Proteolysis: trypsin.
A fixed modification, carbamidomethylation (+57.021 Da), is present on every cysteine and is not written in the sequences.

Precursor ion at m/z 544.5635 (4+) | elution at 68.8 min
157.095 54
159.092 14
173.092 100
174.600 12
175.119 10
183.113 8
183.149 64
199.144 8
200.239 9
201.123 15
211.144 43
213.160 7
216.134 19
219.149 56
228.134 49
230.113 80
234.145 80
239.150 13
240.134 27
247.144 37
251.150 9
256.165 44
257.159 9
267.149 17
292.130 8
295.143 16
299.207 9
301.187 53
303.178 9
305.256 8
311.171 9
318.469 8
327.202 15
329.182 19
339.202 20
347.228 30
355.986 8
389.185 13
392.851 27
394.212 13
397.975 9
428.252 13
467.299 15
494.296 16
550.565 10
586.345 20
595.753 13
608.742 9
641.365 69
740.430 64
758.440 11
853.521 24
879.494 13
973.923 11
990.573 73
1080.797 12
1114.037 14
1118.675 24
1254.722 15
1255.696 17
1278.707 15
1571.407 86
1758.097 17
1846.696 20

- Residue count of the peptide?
  20 amino acid residues.

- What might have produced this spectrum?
  1. TAGVVFGSPIQKHIVFFLSK 99%

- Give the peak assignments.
  234.145: y2
347.228: y3
494.296: y4
641.365: y5
740.430: y6
853.521: y7
990.573: y8
1118.675: y9
173.092: b2
230.113: b3
329.182: b4
428.252: b5
216.134: y2-H2O
311.171: b4-H2O
301.187: a4
228.134: int AGV
256.165: int GVV
292.130: int FGS
327.202: int AGVV
339.202: int PIQ
389.185: int FGSP
394.212: int VFF
467.299: int PIQK

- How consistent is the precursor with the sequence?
  A theoretical m/z of 544.5636 puts the error at -0.1 ppm.